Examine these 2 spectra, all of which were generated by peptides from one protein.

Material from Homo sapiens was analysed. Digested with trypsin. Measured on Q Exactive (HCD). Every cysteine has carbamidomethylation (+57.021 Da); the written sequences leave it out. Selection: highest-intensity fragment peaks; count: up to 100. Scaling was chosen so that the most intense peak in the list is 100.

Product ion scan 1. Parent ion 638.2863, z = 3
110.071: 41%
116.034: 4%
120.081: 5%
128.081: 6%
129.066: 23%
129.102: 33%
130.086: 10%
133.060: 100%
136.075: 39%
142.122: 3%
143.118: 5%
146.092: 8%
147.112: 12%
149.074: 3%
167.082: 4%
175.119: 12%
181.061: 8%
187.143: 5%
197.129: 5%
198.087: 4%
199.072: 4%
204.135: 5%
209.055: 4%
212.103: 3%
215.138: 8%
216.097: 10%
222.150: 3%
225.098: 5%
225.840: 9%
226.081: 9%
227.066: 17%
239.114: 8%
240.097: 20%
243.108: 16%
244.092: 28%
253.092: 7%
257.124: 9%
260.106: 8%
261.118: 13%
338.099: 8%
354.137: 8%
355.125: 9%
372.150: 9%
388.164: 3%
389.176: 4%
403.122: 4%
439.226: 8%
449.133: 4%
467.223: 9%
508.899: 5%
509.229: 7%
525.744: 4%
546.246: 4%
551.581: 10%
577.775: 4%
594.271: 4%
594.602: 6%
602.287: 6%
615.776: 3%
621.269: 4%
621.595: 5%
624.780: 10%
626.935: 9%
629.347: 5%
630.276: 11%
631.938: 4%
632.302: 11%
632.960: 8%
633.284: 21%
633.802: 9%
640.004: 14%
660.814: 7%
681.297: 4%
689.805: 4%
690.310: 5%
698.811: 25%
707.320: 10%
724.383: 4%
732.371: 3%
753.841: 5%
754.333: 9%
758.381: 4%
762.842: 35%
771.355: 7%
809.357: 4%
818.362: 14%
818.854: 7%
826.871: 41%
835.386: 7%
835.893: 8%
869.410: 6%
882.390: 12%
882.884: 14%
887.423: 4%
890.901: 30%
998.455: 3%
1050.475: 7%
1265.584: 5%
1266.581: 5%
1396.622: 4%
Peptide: ITDHYKEYSQMQQQN, probability 0.99
Fragment annotation: 133.060 (y1); 261.118 (y2); 389.176 (y3); 215.138 (b2); 467.223 (b4); 630.276 (b5); 758.381 (b6); 887.423 (b7); 1050.475 (b8); 525.744 (b8²⁺); 1265.584 (b10); 633.284 (b10²⁺); 1396.622 (b11); 698.811 (b11²⁺); 762.842 (b12²⁺); 826.871 (b13²⁺); 890.901 (b14²⁺); 116.034 (y1-NH3); 243.108 (y2-H2O); 244.092 (y2-NH3); 372.150 (y3-NH3); 197.129 (b2-H2O); 869.410 (b7-H2O); 624.780 (b10-NH3²⁺); 689.805 (b11-H2O²⁺); 753.841 (b12-H2O²⁺); 754.333 (b12-NH3²⁺); 818.362 (b13-NH3²⁺); 882.390 (b14-NH3²⁺); 187.143 (a2); 439.226 (a4); 602.287 (a5); 198.087 (int(SQ-H2O)); 216.097 (int(SQ)); 225.098 (int(DH-CO)); 253.092 (int(DH)); 257.124 (int(QQ)); 260.106 (int(QM)); 354.137 (int(TDH)); 388.164 (int(QMQ)); 110.071 (Imm-H); 136.075 (Imm-Y); 690.310 (b11-H2O²⁺ isotope); 1266.581 (b10 isotope)

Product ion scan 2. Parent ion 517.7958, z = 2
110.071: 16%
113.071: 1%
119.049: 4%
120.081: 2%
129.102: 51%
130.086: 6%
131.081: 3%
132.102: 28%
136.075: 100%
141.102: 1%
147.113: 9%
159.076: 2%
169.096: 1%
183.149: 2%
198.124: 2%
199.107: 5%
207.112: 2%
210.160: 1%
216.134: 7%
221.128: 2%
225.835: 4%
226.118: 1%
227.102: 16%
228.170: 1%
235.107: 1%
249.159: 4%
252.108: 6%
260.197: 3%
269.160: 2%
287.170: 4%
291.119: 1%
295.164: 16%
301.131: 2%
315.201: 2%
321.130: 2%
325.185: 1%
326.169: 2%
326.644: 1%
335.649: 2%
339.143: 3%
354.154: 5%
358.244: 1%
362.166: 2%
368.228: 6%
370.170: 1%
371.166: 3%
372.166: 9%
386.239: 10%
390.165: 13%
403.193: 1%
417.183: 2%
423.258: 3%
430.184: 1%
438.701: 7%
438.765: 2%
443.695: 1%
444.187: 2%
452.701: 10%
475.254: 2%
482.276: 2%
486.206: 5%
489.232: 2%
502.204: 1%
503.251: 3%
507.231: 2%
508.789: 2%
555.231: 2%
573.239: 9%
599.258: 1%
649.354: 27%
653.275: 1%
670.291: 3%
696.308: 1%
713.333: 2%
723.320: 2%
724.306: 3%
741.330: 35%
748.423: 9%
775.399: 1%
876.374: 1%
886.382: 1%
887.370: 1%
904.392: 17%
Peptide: ASKVPEYIK, probability 0.99
Fragment annotation: 147.113 (y1); 260.197 (y2); 423.258 (y3); 649.354 (y5); 325.185 (y5²⁺); 748.423 (y6); 438.765 (y7²⁺); 482.276 (y8²⁺); 159.076 (b2); 287.170 (b3); 386.239 (b4); 775.399 (b7); 129.102 (y1-H2O); 130.086 (y1-NH3); 269.160 (b3-H2O); 368.228 (b4-H2O); 131.081 (a2); 358.244 (a4); 508.789 (p-H2O²⁺); 315.201 (int(SKV)); 326.169 (int(VPE)); 390.165 (int(PEY)); 489.232 (int(VPEY)); 503.251 (int(PEYI)); 136.075 (Imm-Y)

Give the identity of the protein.
PHD finger protein 10 (PHF10, Q8WUB8).

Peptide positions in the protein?
ITDHYKEYSQMQQQN (173-187), ASKVPEYIK (193-201).

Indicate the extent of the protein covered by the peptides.
The protein has 498 residues and they cover 24 of them (5%).